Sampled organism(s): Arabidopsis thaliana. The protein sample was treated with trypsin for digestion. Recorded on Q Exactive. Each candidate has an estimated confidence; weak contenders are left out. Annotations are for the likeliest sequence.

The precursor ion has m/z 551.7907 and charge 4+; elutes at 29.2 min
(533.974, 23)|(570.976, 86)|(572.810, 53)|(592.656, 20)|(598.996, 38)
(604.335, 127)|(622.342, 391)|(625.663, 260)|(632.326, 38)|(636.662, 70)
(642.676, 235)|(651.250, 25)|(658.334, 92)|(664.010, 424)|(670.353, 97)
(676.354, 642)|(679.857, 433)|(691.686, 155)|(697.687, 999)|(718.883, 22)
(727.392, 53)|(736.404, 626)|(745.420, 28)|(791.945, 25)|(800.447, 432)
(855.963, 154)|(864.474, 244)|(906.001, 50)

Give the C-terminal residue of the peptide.
Arginine, R.

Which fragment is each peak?
632.326 = y5, 745.420 = y6, 572.810 = y9++, 622.342 = y10++, 679.857 = y11++, 736.404 = y12++, 800.447 = y13++, 533.974 = y13+++, 864.474 = y14++, 625.663 = y15+++, 664.010 = y16+++, 697.687 = y17+++, 727.392 = y12-H2O++, 791.945 = y13-NH3++, 855.963 = y14-NH3++

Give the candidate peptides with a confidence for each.
ITDM(+15.99)QKIDVNERITNLER
Certainty: firm, 99%
Not ruled out: none found

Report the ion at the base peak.
The ion y17+++ accounts for m/z 697.687: the last 17 residues (TDMQKIDVNERITNLER), charge 3+.